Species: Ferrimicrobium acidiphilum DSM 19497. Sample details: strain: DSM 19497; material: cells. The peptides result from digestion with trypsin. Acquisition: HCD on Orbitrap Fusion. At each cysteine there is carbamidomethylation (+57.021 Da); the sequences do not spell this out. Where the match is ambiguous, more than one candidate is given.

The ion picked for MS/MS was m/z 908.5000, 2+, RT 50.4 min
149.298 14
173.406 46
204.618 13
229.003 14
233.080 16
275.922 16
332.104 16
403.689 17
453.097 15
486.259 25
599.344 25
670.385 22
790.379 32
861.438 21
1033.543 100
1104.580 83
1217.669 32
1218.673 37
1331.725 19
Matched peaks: 486.259 is b(5); 599.344 is b(6); 1033.543 is y(9); 1104.580 is y(10); 1217.669 is y(11); 1218.673 is y(11)+i
Sequence: LDASVLLAPIM(ox)GFIDPK
Conf.: high, 90%
Modified residues: oxidation on M11; Chemical formula: C84H138N18O24S; Precursor mass error: +0.1 ppm; Intensity explained: 54%; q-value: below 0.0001; Protein's organism: Ferrimicrobium acidiphilum; Observed mass: 1814.985 Da; Order not shown by the fragments: L1-V5, P9-K17